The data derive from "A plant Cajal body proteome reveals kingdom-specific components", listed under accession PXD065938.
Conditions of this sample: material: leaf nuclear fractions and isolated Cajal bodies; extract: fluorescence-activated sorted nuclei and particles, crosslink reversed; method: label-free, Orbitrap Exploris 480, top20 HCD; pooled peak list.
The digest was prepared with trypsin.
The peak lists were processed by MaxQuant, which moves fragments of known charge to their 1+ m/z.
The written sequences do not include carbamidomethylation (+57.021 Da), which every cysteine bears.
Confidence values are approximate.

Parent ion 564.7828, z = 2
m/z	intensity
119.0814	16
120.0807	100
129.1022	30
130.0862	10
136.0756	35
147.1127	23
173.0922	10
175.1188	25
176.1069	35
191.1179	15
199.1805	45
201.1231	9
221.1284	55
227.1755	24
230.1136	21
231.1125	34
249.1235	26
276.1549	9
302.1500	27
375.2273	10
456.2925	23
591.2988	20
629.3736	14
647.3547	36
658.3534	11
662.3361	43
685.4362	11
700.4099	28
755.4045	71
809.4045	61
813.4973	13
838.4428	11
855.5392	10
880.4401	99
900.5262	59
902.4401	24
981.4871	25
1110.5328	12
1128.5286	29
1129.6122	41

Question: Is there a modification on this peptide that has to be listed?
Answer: The answer is no.

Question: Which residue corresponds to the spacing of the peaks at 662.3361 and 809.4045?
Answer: The residue matching the gap of 147.0684 is phenylalanine (F), residue mass 147.0684.

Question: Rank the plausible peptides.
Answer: FTAFASEVEK [99%]

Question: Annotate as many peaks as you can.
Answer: F immonium (120.0807), y1-18 (129.1022), y1-17 (130.0862), y1 (147.1127), int. TA (173.0922), a2 (221.1284), b2-18 (231.1125), b2 (249.1235), y2 (276.1549), b3-18 (302.1500), y3 (375.2273), y5 (591.2988), y6 (662.3361), y7 (809.4045), y8 (880.4401), y9 (981.4871)

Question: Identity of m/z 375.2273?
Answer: The peak at m/z 375.2273 belongs to y3, i.e. the last 3 residues (VEK), charge 1+.

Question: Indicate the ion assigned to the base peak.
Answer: Ion F immonium is the peak at m/z 120.0807: the immonium ion of phenylalanine.